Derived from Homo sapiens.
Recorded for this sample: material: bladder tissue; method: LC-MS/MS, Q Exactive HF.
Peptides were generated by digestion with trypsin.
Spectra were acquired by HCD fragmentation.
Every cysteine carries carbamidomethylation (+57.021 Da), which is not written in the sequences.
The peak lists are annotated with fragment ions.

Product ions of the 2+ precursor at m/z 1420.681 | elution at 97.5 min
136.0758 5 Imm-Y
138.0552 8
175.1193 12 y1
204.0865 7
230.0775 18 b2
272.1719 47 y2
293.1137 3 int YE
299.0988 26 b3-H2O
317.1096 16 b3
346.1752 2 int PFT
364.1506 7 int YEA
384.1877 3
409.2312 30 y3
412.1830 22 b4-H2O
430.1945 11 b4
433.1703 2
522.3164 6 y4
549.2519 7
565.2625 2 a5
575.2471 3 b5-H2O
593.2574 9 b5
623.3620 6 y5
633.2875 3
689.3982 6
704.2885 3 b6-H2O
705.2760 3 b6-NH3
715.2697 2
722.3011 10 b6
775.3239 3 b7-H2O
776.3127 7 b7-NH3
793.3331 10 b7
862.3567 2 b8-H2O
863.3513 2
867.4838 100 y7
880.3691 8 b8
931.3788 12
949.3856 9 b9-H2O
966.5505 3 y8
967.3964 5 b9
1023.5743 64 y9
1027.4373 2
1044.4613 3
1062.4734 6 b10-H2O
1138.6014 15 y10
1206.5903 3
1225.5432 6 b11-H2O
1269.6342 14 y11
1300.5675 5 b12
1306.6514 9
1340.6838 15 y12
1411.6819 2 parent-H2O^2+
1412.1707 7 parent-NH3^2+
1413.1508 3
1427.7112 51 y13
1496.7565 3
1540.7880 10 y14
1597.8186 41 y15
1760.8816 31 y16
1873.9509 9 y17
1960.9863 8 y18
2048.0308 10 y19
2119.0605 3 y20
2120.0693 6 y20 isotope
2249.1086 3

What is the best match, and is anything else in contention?
NDSIYEASSLYGISAMDGVPFTLHPR
Estimated probability: 99%